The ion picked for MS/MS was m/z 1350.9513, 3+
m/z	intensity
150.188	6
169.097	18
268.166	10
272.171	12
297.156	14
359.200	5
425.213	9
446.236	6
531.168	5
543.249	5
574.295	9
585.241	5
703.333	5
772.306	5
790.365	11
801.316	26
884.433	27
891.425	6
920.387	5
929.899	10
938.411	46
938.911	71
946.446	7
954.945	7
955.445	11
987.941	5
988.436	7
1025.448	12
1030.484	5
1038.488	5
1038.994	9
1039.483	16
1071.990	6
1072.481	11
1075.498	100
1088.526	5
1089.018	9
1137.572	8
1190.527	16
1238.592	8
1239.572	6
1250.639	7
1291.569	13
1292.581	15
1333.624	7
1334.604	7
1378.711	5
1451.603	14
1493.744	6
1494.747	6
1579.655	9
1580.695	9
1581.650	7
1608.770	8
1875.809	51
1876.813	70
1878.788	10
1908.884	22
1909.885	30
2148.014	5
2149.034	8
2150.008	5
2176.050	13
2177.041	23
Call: VGEAWQGRPGVLQDDQGDPAVPAQQC(+57.02)TDPSTSEQSSPR, confident, 99%
PTMs: carbamidomethylation on C26; Elemental formula: C167H260N52O64S; Calculated monoisotopic mass: 4049.8410 Da; Error: -2.2 ppm; Explained intensity: 82%; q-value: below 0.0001; Organism: Bos taurus; Residues whose order the peaks leave open: V1-W5, Q6-R8, P9-V11, L12-Q13, Q16-D18, P19-A20, P22-Q24, P29-S30, P37-R38
Peak identities:
150.188	6	n/a
169.097	18	internal PA
268.166	10	internal PAV
272.171	12	y2
297.156	14	internal PAQ
359.200	5	y3
425.213	9	internal PAQQ
446.236	6	y4
531.168	5	n/a
543.249	5	b5
574.295	9	y5
585.241	5	internal PAQQC(+57.02)
703.333	5	y6
772.306	5	n/a
790.365	11	y7
801.316	26	n/a
884.433	27	b8
891.425	6	y8
920.387	5	n/a
929.899	10	y17-NH3^2
938.411	46	y17^2
938.911	71	y17^2+i
946.446	7	b18-NH3^2
954.945	7	b18^2
955.445	11	b18^2+i
987.941	5	y18^2
988.436	7	y18^2+i
1025.448	12	n/a
1030.484	5	b20-NH3^2
1038.488	5	n/a
1038.994	9	b20^2
1039.483	16	n/a
1071.990	6	y20^2
1072.481	11	n/a
1075.498	100	y10
1088.526	5	b21^2
1089.018	9	n/a
1137.572	8	b11
1190.527	16	y11
1238.592	8	n/a
1239.572	6	n/a
1250.639	7	n/a
1291.569	13	y12
1292.581	15	y12+i
1333.624	7	n/a
1334.604	7	n/a
1378.711	5	b13
1451.603	14	y13
1493.744	6	b14
1494.747	6	b14+i
1579.655	9	y14
1580.695	9	b30^2
1581.650	7	n/a
1608.770	8	b15
1875.809	51	y17
1876.813	70	y17+i
1878.788	10	n/a
1908.884	22	b18
1909.885	30	b18+i
2148.014	5	n/a
2149.034	8	n/a
2150.008	5	n/a
2176.050	13	b21
2177.041	23	b21+i

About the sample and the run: Sample organism: Bos taurus. Recorded for this sample: strain: Holstein; material: rumen epithelium. Protein cleavage by trypsin. How were the spectra acquired? On Q Exactive HF, using HCD.